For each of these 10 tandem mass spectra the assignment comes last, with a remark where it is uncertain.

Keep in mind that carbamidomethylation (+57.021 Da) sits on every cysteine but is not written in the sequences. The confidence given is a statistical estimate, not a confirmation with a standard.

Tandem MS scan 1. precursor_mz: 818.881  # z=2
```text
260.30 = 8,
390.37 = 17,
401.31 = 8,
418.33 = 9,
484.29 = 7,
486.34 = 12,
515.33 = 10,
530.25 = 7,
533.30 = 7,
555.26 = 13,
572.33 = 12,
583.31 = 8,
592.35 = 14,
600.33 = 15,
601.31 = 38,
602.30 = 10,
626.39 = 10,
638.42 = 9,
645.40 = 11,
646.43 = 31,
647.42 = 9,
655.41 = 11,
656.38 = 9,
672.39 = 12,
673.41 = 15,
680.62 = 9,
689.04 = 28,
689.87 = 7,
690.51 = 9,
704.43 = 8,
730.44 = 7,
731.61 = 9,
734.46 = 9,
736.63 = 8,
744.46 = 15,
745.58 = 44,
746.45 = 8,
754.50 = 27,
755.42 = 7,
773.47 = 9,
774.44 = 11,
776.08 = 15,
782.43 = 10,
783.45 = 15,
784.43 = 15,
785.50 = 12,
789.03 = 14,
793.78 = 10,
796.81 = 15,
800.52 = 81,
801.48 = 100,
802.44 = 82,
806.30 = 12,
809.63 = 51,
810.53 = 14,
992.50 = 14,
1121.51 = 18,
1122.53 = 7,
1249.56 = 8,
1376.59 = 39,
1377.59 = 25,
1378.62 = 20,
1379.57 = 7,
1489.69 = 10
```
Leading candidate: KEEKEEETEEDIK at M+1 (prob. 99%)
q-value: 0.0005
Ions assigned:
260.30 y2
486.34 y4-H2O
515.33 b4
626.39 b5-H2O
689.04 b11^2+
734.46 y6
745.58 b12^2+ or y12-H2O^2+
754.50 y12^2+
773.47 b6
809.63 precursor-H2O^2+
992.50 y8
1121.51 y9
1122.53 y9 isotope
1249.56 y10
1376.59 b11
1377.59 b11 isotope
1489.69 b12

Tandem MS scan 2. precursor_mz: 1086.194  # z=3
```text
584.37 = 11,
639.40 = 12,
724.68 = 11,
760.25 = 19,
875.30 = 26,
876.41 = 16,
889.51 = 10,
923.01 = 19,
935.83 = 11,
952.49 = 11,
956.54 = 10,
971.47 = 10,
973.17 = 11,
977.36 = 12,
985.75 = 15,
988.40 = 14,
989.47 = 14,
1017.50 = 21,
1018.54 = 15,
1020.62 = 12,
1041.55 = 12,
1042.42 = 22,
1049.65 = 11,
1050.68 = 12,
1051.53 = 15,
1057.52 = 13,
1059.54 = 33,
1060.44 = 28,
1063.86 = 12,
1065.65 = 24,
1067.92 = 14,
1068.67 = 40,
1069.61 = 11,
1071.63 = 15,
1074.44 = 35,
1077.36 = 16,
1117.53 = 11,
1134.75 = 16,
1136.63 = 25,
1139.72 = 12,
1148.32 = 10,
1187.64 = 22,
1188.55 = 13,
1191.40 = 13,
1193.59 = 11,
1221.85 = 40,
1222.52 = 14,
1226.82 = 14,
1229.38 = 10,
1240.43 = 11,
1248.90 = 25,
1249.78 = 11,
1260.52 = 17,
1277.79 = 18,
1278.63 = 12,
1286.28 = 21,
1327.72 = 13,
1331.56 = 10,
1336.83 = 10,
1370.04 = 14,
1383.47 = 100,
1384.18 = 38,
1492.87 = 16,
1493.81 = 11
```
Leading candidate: TN(deam)DINKPEGIPANTILDYVQAIDGDSDNPR (prob. 25%); else TNDIN(deam)KPEGIPANTILDYVQAIDGDSDNPR (prob. 25%); else TNDINKPEGIPAN(deam)TILDYVQAIDGDSDNPR (prob. 10%); else TNDINKPEGIPANTILDYVQAIDGDSDNPR at M+1 (prob. 10%)
Ions assigned under the best match:
760.25 y7
875.30 y8
876.41 y8 isotope
952.49 b9-H2O
988.40 y9
1042.42 y10-NH3
1059.54 y10
1060.44 y10 isotope
1187.64 y11
1188.55 y11 isotope
1277.79 b24^2+

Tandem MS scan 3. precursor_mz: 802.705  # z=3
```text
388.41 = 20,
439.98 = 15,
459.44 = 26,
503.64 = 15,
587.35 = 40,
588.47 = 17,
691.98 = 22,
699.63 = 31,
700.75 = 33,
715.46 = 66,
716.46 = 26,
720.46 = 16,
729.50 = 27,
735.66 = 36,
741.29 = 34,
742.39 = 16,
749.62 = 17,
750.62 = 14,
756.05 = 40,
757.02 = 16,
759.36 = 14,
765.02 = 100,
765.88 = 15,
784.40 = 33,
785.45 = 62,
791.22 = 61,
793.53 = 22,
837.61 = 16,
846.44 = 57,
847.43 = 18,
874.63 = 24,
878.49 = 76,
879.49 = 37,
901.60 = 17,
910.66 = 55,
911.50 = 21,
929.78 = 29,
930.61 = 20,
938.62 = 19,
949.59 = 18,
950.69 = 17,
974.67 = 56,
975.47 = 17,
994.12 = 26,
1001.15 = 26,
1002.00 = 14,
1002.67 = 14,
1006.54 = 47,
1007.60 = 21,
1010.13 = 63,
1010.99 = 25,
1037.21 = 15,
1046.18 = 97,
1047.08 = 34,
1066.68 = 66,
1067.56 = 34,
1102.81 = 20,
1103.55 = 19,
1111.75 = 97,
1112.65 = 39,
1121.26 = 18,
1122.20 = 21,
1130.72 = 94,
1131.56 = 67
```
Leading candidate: ALMSQQN(deam)GHSDETGAYQQALQK (prob. 75%)
Ions assigned:
388.41 y3
439.98 y7^2+
459.44 y4
587.35 y5
588.47 y5 isotope
700.75 b13^2+
715.46 y6
716.46 y6 isotope
729.50 b14^2+
765.02 b15^2+
846.44 b16^2+
874.63 y16^2+
878.49 y7
879.49 y7 isotope
901.60 b17-H2O^2+
910.66 b17^2+
938.62 y17^2+
949.59 y8
974.67 b18^2+
1001.15 b19-H2O^2+
1002.67 y18^2+
1006.54 y9
1007.60 y9 isotope
1010.13 b19^2+
1046.18 y19^2+
1066.68 b20^2+
1111.75 y20^2+
1130.72 b21^2+

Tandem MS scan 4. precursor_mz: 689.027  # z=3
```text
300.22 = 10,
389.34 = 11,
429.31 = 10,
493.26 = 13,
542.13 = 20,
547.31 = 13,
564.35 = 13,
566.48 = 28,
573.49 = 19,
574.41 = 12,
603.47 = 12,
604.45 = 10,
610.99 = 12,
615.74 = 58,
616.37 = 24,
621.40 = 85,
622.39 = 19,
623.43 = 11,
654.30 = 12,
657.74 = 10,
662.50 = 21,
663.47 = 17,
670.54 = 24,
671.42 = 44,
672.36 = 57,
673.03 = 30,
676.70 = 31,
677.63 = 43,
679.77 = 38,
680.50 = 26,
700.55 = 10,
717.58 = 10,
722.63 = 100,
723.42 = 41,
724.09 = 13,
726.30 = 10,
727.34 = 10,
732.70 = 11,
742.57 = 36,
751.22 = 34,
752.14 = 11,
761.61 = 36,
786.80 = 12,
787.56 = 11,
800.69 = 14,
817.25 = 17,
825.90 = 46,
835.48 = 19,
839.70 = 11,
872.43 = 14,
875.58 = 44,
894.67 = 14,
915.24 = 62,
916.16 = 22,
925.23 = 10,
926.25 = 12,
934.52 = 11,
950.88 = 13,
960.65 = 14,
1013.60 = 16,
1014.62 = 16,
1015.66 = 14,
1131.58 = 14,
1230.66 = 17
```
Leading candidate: FAN(deam)NVGIDSVLVLTGANTMK (prob. 50%); else FANN(deam)VGIDSVLVLTGANTMK (prob. 40%)
Too few site-determining ions to place the modification firmly.
Organism: Magallana gigas
Ions assigned under the best match:
493.26 y4
547.31 b5
564.35 y5
566.48 b11^2+
615.74 b12^2+
621.40 y6
622.39 y6 isotope
672.36 b13^2+
742.57 b15-H2O^2+
786.80 b16^2+
835.48 y8
894.67 b18^2+
934.52 y9
1131.58 b11
1230.66 b12

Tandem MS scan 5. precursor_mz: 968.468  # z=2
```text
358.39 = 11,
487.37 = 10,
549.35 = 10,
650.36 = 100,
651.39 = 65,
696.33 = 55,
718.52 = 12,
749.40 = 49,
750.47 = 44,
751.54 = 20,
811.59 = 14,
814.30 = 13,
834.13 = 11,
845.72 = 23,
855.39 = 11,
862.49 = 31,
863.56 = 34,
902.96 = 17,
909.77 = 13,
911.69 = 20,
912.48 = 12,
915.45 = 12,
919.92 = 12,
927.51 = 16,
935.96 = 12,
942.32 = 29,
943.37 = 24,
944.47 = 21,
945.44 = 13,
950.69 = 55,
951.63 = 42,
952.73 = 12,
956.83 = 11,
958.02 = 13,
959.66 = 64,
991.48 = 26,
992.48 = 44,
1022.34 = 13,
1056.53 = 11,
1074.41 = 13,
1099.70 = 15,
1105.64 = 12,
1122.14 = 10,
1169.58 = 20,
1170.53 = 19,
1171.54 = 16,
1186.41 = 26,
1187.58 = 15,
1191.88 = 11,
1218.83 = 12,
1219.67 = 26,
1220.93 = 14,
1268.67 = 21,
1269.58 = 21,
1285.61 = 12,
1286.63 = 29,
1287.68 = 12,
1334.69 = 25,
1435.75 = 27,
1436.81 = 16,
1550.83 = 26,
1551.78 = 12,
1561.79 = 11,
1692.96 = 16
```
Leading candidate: LNSADTDN(deam)LEIVYENPK (prob. 35%)
Ions assigned:
358.39 y3 or a4
487.37 y4
650.36 y5
718.52 y12^2+
749.40 y6
811.59 y14^2+
814.30 b8-H2O
862.49 y7
927.51 b9-H2O
959.66 precursor-H2O^2+
991.48 y8
1056.53 b10-H2O
1074.41 b10
1169.58 b11-H2O
1219.67 y10
1268.67 b12-H2O
1269.58 b12-NH3
1286.63 b12
1287.68 b12 isotope
1334.69 y11
1435.75 y12
1436.81 y12 isotope
1550.83 y13
1551.78 y13 isotope
1561.79 b14-NH3

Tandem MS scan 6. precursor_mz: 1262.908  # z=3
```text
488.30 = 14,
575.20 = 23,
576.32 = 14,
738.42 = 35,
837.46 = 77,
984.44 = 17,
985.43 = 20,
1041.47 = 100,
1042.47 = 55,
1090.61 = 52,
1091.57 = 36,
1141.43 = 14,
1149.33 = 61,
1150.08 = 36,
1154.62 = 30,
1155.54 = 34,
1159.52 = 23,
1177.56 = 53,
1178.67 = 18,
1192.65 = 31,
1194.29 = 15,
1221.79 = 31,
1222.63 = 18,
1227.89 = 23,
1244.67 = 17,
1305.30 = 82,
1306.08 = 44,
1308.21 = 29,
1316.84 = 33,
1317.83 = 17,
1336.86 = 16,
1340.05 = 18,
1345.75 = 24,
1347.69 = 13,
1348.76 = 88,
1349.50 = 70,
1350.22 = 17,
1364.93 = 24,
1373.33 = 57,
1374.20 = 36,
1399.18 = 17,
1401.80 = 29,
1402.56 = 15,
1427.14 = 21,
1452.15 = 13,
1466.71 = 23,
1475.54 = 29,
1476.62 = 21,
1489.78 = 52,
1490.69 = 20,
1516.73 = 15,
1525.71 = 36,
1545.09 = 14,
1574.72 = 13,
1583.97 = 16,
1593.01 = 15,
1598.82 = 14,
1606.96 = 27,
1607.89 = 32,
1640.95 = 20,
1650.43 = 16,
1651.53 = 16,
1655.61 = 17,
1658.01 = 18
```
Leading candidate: DKIVYEEGGVSPAGSPSQEN(deam)DDEEVLGFVYSPDEK (prob. 45%); else DKIVYEEGGVSPAGSPSQ(deam)ENDDEEVLGFVYSPDEK (prob. 20%); else DKIVYEEGGVSPAGSPSQENDDEEVLGFVYSPDEK at M+1 (prob. 15%)
Ions assigned under the best match:
488.30 y4
575.20 y5
738.42 y6
837.46 y7
984.44 y8
1041.47 y9
1042.47 y9 isotope
1090.61 b10
1091.57 b10 isotope
1149.33 y20^2+
1154.62 y10
1159.52 b11-H2O
1177.56 b11
1178.67 b11 isotope
1194.29 b23-H2O^2+
1221.79 y22^2+
1308.21 b25-H2O^2+
1345.75 b13
1349.50 y25^2+
1427.14 y27^2+
1466.71 b28-H2O^2+
1489.78 b15
1490.69 b15 isotope
1606.96 b30^2+
1650.43 b31^2+

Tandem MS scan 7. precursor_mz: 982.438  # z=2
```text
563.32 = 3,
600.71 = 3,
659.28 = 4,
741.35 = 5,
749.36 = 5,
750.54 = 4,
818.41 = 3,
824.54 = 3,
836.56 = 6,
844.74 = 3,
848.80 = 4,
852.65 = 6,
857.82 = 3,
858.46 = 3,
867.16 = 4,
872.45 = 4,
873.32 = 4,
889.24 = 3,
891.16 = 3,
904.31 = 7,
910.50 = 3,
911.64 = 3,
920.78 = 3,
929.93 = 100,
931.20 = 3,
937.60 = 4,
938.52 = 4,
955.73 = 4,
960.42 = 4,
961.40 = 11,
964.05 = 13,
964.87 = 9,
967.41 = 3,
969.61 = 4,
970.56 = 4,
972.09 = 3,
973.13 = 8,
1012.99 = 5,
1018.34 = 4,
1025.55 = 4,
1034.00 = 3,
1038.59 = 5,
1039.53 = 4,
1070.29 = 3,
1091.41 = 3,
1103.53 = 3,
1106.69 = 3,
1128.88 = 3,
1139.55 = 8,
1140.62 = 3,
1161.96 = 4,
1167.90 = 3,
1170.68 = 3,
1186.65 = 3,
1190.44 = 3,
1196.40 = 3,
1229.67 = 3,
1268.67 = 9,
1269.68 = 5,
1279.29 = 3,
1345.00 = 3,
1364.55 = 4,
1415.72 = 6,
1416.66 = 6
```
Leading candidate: TESETFETTTSWTVDTK at M+1 (prob. 90%)
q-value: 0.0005
Ions assigned:
563.32 y5
749.36 y6
824.54 b7
836.56 y7
937.60 y8
1038.59 y9
1039.53 y9 isotope
1139.55 y10
1140.62 y10 isotope
1268.67 y11
1269.68 y11 isotope
1415.72 y12
1416.66 y12 isotope

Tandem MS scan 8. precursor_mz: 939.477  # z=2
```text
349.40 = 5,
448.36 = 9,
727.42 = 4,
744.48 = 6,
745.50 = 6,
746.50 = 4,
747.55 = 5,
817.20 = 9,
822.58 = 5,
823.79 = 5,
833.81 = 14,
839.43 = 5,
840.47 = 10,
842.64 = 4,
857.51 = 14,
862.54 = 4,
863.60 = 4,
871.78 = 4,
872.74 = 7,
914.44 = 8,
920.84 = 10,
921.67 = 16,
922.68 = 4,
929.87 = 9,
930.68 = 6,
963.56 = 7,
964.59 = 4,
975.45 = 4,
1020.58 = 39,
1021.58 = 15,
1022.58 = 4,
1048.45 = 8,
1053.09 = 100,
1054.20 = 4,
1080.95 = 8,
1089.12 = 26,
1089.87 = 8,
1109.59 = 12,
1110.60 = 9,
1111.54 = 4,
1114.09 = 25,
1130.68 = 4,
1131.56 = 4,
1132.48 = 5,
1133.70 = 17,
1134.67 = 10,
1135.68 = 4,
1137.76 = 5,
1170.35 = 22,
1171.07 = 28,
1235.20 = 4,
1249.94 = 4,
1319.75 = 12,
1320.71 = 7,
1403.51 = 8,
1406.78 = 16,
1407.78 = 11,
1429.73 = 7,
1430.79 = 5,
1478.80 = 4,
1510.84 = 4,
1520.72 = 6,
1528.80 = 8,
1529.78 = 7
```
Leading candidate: VDNAASGELGTDSLVVTTK at M+1 (prob. 99%)
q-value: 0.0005
Ions assigned:
448.36 y4
727.42 b8-NH3
744.48 b8
747.55 y7
839.43 b9-H2O
840.47 b9-NH3
857.51 b9
862.54 y8
914.44 b10
929.87 precursor-H2O^2+
963.56 y9
964.59 y9 isotope
1020.58 y10
1021.58 y10 isotope
1130.68 b12
1133.70 y11
1134.67 y11 isotope
1319.75 y13
1320.71 y13 isotope
1406.78 y14
1407.78 y14 isotope
1429.73 b15
1430.79 b15 isotope
1510.84 b16-H2O
1528.80 b16
1529.78 b16 isotope

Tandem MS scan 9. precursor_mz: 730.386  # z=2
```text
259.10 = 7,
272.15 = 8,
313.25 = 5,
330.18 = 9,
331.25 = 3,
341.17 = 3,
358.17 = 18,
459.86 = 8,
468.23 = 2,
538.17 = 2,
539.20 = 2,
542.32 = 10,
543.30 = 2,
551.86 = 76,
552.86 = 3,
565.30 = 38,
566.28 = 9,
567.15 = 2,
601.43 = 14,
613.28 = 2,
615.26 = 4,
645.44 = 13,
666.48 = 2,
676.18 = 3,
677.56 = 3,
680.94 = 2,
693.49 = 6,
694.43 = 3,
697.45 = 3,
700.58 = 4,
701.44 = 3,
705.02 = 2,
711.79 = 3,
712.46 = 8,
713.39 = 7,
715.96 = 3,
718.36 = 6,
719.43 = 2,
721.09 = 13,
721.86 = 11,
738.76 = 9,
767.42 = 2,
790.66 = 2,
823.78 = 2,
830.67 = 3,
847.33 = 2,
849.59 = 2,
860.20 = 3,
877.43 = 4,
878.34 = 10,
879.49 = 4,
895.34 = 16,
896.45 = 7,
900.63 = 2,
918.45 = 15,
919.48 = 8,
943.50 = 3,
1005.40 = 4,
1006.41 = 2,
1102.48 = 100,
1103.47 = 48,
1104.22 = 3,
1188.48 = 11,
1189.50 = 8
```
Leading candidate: SGNVPSPQQPPVPR (prob. 99%)
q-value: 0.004
Ions assigned:
259.10 b3
272.15 y2
330.18 a4
341.17 b4-NH3
358.17 b4
459.86 y8^2+
468.23 y4
542.32 b6
543.30 b6 isotope
551.86 y10^2+
565.30 y5
566.28 y5 isotope
601.43 y11^2+
693.49 y6
694.43 y6 isotope
721.09 precursor-H2O^2+
767.42 b8
877.43 b9-H2O
878.34 b9-NH3
879.49 b9-NH3 isotope
895.34 b9
896.45 b9 isotope
918.45 y8
919.48 y8 isotope
1102.48 y10
1103.47 y10 isotope
1188.48 b12
1189.50 b12 isotope

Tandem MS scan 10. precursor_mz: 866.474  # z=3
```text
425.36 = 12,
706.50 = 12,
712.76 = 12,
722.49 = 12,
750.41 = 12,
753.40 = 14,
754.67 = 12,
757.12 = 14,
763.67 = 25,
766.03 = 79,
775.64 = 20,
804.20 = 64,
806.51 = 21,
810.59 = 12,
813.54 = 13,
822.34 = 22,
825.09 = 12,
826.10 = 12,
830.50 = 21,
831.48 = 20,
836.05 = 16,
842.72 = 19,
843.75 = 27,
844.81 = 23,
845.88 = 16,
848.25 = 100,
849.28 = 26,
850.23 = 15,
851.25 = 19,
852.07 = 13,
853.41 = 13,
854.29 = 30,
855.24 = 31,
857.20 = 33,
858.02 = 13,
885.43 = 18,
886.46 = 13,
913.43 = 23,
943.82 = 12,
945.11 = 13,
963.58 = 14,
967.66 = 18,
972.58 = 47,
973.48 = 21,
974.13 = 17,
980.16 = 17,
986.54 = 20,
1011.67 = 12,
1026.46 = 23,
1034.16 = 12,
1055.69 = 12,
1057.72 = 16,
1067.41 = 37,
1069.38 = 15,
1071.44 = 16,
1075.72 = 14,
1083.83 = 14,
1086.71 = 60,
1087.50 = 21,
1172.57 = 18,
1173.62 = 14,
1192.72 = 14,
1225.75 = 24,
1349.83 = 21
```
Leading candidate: VLVIPDLYINAGGVTVSYFEWLK at M+1 (prob. 99%)
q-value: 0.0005
Ions assigned:
425.36 b4
712.76 b14^2+
722.49 y5 or a7
750.41 b7
763.67 b15^2+
804.20 b16-H2O^2+
842.72 y15^2+
885.43 y6
913.43 b8
972.58 y7
973.48 y7 isotope
1011.67 b19^2+
1026.46 b9
1071.44 y8
1086.71 y19^2+
1172.57 y9
1173.62 y9 isotope
1192.72 y21^2+
1225.75 b22^2+

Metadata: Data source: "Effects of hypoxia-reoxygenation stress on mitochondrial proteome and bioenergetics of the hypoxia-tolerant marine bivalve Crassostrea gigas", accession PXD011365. Organism: Magallana gigas. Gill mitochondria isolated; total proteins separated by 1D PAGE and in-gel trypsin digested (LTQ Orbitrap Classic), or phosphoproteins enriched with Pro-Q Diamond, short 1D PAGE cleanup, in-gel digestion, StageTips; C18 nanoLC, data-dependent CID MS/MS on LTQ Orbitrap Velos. The digestion used trypsin. Fragment m/z values are accurate only to about 0.5.